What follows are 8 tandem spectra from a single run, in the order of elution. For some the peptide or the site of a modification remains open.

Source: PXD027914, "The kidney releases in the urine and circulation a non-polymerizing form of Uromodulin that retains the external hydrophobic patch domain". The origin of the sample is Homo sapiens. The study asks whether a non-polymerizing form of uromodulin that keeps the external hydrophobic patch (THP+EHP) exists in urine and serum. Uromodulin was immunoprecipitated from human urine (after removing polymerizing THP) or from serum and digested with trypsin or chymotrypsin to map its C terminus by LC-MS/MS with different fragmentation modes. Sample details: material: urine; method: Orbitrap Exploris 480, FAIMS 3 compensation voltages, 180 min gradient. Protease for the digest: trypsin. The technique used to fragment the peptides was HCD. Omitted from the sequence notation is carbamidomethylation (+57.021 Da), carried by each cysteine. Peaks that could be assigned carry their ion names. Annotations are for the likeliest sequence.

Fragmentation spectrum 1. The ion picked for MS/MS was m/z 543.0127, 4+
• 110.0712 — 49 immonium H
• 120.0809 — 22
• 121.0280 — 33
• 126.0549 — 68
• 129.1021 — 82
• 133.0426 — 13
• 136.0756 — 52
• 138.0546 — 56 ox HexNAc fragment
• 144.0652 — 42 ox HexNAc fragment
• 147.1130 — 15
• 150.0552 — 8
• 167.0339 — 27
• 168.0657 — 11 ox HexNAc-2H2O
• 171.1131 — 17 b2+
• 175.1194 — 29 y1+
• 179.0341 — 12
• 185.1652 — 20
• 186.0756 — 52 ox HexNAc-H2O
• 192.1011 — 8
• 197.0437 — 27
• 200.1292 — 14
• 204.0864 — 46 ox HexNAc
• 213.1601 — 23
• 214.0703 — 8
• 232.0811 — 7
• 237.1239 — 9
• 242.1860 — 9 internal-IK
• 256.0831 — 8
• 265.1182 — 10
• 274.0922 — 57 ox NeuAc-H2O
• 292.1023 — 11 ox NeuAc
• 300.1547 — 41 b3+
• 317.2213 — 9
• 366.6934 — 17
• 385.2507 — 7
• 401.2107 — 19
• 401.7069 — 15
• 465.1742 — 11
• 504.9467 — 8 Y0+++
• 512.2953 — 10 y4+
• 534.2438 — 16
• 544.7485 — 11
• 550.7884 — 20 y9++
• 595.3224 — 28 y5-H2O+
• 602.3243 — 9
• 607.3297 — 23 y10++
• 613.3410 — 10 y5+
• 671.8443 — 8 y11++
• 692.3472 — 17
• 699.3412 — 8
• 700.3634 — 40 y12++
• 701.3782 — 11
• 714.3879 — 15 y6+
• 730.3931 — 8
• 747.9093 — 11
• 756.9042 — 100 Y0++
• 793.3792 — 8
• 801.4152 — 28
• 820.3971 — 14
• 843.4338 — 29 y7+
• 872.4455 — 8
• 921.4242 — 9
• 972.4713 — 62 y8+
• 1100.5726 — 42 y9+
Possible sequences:
1. IGEIKEETTSHLR plus O-linked sugar of composition HexNAc1Hex1NeuAc1 (+656.228 Da), site not determined: 0.90

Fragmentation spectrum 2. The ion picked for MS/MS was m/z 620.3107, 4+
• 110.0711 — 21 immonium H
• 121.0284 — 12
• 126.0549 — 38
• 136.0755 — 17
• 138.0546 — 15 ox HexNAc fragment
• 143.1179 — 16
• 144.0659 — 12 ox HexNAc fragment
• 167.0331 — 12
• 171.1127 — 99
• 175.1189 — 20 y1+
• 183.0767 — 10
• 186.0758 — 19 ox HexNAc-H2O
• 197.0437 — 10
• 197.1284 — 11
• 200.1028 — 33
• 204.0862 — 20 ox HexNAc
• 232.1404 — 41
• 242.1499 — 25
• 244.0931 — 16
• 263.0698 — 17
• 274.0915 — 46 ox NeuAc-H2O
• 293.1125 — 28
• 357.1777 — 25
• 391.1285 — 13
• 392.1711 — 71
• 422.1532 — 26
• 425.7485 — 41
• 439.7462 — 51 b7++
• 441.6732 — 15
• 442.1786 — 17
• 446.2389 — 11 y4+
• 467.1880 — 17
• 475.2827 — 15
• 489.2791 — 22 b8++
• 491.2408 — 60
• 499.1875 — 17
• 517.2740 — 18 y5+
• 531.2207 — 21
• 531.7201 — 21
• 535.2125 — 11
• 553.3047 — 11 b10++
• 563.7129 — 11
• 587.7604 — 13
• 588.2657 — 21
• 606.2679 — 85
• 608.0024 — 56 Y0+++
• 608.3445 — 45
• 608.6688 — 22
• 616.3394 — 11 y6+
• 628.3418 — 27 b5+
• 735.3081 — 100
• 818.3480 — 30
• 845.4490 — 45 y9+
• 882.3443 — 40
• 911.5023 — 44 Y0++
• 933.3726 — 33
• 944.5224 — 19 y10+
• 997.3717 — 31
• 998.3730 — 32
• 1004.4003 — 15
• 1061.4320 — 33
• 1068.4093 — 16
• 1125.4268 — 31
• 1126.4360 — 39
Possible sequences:
1. KRVEDLHVGATVAPSSR with O-linked sugar of composition HexNAc1Hex1NeuAc1 (+656.228 Da) (unlocalised): 0.90

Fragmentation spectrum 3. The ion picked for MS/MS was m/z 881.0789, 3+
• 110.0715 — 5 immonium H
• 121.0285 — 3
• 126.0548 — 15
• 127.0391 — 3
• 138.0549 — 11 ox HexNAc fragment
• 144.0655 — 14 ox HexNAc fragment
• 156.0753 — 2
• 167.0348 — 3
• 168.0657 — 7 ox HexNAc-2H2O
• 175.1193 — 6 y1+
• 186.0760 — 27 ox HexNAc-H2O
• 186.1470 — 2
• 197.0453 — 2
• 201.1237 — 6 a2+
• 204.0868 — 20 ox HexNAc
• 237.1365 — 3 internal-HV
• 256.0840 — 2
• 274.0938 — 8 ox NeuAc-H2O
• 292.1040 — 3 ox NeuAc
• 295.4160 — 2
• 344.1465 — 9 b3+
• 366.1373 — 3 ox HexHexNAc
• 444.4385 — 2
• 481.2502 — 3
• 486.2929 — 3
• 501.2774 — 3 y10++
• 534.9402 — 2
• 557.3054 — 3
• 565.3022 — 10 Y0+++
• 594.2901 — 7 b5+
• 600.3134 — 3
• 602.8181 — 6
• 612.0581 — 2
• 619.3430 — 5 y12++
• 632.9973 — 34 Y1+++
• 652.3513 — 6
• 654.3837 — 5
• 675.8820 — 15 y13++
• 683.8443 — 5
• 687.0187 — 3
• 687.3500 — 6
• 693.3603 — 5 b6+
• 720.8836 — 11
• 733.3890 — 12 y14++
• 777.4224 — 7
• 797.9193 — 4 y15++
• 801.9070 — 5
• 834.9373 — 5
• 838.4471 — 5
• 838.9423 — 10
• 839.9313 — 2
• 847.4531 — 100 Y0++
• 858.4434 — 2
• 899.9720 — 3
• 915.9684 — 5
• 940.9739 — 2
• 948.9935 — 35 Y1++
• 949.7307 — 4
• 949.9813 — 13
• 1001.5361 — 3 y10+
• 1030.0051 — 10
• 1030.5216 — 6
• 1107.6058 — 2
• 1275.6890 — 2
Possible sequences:
1. VEDLHVGATVAPSSRR with O-linked sugar of composition HexNAc1Hex1NeuAc2 (+947.323 Da) (unlocalised): 0.90

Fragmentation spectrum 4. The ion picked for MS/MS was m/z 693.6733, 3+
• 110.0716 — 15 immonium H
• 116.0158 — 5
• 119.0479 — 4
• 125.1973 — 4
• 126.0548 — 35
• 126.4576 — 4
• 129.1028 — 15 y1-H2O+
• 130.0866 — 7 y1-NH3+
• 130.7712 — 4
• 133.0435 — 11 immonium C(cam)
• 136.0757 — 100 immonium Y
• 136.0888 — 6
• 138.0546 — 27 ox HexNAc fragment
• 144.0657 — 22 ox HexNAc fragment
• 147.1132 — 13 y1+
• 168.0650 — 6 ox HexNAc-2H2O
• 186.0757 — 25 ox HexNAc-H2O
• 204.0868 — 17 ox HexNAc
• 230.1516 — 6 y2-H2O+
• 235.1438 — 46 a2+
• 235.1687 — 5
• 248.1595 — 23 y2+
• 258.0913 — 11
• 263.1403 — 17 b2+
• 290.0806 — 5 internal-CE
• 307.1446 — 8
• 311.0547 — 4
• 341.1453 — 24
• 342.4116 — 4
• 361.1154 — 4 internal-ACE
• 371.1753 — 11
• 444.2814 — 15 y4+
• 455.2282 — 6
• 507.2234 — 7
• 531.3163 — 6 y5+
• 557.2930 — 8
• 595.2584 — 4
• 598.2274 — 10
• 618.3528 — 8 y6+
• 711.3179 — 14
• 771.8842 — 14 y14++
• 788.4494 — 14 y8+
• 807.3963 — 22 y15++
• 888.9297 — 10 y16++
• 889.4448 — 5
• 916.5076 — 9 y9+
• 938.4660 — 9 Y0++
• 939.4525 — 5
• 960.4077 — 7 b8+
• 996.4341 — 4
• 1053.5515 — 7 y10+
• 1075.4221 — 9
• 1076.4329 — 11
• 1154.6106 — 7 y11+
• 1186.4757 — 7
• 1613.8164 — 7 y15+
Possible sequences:
1. VYACEVTHQGLSSPVTK plus O-linked sugar of composition HexNAc1 (+203.079 Da), site not determined: 0.90

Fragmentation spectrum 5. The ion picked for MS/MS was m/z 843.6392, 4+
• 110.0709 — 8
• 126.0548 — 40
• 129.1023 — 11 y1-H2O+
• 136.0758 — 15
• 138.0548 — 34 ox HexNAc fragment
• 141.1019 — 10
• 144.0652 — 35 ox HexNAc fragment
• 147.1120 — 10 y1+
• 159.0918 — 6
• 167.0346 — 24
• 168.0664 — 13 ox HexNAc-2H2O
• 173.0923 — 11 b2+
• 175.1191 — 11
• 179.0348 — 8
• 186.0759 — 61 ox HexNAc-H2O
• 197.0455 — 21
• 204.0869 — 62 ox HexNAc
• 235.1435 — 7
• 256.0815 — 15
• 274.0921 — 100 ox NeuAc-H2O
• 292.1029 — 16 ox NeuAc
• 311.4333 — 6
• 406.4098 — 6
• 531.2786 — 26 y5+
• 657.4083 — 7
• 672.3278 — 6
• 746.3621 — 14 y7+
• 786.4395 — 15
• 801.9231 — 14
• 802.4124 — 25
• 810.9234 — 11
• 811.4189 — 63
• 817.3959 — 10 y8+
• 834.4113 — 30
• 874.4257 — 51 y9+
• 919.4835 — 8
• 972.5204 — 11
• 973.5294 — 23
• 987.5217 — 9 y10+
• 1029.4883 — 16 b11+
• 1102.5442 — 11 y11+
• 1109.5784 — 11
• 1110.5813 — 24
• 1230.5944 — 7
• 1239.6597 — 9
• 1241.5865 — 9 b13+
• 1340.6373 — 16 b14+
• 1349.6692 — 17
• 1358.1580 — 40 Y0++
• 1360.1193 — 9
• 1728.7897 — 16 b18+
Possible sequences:
1. ATSSPGLRDGSPDVTTADIGANTPDATK with O-linked sugar of composition HexNAc1Hex1NeuAc1 (+656.228 Da); the site is not settled: 0.90

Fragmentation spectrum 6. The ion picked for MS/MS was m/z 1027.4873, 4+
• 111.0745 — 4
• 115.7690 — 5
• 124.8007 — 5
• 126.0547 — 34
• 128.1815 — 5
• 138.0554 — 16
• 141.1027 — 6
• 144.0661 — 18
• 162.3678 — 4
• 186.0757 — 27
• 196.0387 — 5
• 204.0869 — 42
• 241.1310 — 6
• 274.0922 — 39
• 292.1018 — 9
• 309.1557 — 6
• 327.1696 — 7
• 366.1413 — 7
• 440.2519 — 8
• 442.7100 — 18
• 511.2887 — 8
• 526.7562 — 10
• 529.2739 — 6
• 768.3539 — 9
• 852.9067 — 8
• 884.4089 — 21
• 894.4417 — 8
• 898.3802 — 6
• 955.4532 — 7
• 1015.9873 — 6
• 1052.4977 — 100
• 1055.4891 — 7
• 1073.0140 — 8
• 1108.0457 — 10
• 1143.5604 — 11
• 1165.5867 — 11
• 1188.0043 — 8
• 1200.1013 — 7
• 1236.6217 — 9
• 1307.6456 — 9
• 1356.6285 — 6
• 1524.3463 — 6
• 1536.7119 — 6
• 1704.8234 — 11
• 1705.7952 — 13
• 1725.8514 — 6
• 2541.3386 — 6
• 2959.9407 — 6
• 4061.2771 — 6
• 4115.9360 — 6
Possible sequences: unassigned

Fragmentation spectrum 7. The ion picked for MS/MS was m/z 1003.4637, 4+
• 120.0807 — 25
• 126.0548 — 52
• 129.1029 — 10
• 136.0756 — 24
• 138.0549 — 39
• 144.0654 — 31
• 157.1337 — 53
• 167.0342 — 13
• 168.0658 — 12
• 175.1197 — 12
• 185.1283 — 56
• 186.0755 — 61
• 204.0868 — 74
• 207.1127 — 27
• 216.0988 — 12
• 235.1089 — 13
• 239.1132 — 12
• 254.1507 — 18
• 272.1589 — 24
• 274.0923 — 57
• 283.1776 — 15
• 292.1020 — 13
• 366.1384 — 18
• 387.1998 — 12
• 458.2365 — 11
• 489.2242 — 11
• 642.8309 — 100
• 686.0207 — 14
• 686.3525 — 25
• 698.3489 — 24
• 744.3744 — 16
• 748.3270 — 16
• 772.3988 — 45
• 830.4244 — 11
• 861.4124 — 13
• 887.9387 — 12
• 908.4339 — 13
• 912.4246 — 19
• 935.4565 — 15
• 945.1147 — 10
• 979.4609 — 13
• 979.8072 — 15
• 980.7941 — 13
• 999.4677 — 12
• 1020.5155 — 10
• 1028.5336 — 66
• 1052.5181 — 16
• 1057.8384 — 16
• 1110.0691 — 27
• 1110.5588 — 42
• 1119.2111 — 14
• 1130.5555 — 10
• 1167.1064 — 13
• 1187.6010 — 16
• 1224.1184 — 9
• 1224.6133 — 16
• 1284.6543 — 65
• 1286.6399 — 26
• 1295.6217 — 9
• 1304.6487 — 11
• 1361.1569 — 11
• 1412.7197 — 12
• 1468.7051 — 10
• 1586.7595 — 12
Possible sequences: no confident match

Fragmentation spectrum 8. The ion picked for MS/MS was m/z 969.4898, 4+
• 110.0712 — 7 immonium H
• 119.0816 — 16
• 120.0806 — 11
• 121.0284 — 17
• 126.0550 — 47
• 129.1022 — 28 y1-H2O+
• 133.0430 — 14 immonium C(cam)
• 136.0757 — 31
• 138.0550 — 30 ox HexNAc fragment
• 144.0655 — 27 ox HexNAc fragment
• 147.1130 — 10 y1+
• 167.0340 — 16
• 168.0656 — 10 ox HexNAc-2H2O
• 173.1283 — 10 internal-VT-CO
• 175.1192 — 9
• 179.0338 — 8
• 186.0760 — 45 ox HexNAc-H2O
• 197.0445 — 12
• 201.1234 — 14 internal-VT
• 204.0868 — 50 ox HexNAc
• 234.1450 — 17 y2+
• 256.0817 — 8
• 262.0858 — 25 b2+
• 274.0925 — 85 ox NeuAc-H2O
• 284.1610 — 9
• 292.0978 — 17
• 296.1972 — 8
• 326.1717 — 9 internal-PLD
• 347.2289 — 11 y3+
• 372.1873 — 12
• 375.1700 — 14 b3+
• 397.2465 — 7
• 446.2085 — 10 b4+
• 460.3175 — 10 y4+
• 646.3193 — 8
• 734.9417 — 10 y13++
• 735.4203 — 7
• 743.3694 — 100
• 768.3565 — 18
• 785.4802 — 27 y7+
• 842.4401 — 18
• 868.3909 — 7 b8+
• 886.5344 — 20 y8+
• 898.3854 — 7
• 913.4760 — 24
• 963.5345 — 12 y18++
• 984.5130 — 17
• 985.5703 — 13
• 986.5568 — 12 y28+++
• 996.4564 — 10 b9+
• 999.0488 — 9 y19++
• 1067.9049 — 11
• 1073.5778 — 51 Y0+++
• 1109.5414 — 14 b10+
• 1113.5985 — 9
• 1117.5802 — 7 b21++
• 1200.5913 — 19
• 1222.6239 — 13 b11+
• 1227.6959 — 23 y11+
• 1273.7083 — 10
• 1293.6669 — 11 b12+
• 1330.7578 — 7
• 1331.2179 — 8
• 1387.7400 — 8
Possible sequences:
1. TCLALDGHQLLAGGEVDLKNQVTPLDILSK and O-linked sugar of composition HexNAc1Hex1NeuAc1 (+656.228 Da), position not fixed by the fragments: 0.90